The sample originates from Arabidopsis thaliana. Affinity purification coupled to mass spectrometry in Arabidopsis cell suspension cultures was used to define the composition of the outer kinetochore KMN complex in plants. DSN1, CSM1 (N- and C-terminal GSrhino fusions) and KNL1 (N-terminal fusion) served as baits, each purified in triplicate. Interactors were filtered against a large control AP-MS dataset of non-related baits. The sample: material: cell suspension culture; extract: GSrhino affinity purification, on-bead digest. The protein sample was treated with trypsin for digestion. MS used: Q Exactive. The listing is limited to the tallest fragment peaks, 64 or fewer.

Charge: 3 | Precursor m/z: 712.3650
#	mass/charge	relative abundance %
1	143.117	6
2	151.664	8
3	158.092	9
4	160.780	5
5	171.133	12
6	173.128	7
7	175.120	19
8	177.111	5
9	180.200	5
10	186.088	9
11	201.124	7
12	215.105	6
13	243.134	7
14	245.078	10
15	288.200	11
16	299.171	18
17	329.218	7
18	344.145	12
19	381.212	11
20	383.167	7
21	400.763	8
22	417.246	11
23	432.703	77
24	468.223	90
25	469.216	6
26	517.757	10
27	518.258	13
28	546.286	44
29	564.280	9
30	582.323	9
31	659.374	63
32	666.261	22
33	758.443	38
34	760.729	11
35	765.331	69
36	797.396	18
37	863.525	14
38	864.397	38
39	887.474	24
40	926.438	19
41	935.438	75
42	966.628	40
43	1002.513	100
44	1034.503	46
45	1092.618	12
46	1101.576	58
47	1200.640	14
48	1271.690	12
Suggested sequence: HHDEFVVAVVDEVLEEIR
Conf.: secure, 99%
Not ruled out: nothing close
PTMs: none; Chemical formula: C95H147N25O31; Precursor mass error: +1.7 ppm; Matched intensity: 77%; Cleavages seen: 13 of 17; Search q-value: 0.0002
Peak identities: 175.120 y1 +R | 288.200 y2 +I | 417.246 y3 +E | 546.286 y4 +E | 659.374 y5 +L | 758.443 y6 +V | 887.474 y7 +E | 1002.513 y8 +D | 1101.576 y9 +V | 1200.640 y10 +V | 1271.690 y11 +A | 666.261 b5 | 765.331 b6 +V | 383.167 b6++ | 864.397 b7 +V | 432.703 b7++ | 935.438 b8 +A | 468.223 b8++ | 1034.503 b9 +V | 517.757 b9++ | 158.092 y1-NH3 | 243.134 internal LE | 245.078 internal DE | 344.145 internal VDE